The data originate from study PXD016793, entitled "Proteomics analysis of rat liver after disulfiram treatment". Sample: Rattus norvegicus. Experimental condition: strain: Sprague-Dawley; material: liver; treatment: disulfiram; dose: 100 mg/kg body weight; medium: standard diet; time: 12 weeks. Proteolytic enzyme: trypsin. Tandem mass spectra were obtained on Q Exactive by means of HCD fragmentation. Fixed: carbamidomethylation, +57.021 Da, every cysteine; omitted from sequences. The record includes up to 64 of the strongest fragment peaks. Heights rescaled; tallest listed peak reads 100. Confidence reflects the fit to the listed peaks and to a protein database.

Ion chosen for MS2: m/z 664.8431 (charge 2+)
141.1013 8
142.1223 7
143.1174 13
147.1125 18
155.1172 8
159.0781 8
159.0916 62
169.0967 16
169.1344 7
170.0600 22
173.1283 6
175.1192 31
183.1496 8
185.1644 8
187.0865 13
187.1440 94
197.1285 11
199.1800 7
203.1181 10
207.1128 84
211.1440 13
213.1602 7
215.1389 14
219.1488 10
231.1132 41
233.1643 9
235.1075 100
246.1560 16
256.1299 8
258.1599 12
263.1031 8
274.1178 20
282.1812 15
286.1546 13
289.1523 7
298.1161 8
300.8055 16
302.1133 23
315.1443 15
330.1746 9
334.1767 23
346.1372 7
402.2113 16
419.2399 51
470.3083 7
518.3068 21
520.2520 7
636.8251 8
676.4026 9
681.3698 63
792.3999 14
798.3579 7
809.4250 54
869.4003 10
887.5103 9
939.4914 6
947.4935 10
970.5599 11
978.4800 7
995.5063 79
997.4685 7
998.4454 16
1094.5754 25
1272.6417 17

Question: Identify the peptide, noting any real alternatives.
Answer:
  AYVWQYVPFR, probability 0.99

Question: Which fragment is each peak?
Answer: 175.1192 -> y1 | 419.2399 -> y3 | 518.3068 -> y4 | 681.3698 -> y5 | 809.4250 -> y6 | 995.5063 -> y7 | 1094.5754 -> y8 | 235.1075 -> b2 | 334.1767 -> b3 | 520.2520 -> b4 | 402.2113 -> y3-NH3 | 792.3999 -> y6-NH3 | 978.4800 -> y7-NH3 | 207.1128 -> a2 | 169.1344 -> VP-CO internal | 197.1285 -> VP internal | 258.1599 -> VW-CO internal | 286.1546 -> VW internal | 315.1443 -> WQ internal | 159.0916 -> imm. W

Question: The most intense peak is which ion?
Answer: Assignment for m/z 235.1075: b2, i.e. the first 2 residues (AY), charge 1+.

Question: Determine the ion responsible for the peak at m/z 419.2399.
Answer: m/z 419.2399 is due to y3, that is, the last 3 residues (PFR), charge 1+.

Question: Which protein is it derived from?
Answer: Dehydrogenase/reductase (SDR family) member 7 (Dhrs7l1, Q6I7R1), residues 293 to 302 (shared; other genes: 2).

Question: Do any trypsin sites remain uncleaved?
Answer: Count: 0.